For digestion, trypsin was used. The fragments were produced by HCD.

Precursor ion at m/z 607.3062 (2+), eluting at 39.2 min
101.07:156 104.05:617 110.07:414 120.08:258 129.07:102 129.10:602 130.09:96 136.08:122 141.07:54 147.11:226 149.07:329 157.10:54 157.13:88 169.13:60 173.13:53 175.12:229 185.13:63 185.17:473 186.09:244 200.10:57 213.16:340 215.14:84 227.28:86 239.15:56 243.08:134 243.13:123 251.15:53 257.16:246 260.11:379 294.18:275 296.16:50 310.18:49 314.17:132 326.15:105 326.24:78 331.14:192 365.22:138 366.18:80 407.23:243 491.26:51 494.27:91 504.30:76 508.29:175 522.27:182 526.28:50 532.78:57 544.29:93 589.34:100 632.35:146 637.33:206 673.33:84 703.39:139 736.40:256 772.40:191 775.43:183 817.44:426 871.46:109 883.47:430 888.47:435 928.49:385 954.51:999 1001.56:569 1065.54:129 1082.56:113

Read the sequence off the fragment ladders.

Precursor: m/z 607.3062; charge: 2+; neutral mass: 1212.598 Da.

y ions in order from the C-terminus, measured from water plus a proton (19.018):
y1 175.12: +156.10 = R
y? 508.29: +333.17 = unidentified residues
y? 637.33: +129.04 = E
y? 736.40: +99.07 = V
y? 883.47: +147.07 = F
y? 954.51: +71.04 = A
y? 1082.56: +128.05 = Q
The last y ion falls 131.05 short of MH+, which corresponds to M

b ladder as read from the N-terminus, with a proton (1.007) as the base:
b2 260.11: +259.10 = possibly C + R, or M + Q
b3 331.14: +71.03 = A

These singly charged ions give only part of the sequence: MQAFVE<333.17>R.

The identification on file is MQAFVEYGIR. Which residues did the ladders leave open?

The gap of 333.17 is YGI, calculated 333.169.
The peptide's calculated mass is 1212.596 Da.

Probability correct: 99%
Explained peaks:
175.12 y(1) +R
508.29 y(4) +YGI
637.33 y(5) +E
736.40 y(6) +V
883.47 y(7) +F
954.51 y(8) +A
1082.56 y(9) +Q
260.11 b(2) +MQ
331.14 b(3) +A
491.26 y(4)-NH3
1065.54 y(9)-NH3
532.78 y(9)-H2O++
243.08 b(2)-NH3
101.07 imm Q
104.05 imm M
120.08 imm F
136.08 imm Y